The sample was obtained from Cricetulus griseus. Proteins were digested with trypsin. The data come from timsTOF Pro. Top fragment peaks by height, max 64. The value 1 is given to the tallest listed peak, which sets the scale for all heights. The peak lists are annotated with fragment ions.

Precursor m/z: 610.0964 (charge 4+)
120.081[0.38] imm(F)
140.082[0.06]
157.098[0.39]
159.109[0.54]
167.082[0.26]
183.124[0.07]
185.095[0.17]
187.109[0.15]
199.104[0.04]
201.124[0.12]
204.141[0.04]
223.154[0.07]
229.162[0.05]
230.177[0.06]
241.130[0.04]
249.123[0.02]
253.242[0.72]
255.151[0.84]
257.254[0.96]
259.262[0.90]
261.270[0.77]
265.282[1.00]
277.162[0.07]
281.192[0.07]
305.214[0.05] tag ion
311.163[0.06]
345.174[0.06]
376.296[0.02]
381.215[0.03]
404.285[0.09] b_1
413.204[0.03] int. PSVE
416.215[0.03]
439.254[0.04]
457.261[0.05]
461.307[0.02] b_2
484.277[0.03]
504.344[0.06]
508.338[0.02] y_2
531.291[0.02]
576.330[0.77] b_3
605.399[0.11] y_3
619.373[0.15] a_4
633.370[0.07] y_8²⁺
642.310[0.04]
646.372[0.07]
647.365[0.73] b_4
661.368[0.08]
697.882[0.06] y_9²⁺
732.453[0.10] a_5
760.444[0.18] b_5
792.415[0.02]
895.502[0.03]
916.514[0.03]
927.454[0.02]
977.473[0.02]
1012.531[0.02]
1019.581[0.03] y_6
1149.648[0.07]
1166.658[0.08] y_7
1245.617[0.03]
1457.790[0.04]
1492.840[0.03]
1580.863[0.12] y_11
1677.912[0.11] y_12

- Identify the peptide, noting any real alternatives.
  {"(+304.21)-VGDAIPSVEVFEREPGK(+304.21)": "99%"}

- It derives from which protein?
  Peroxiredoxin-5 (Prdx5, G3I887), residues 57 to 73.

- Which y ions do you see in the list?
  y2, y3, y6, y7, y8, y9, y11 and y12.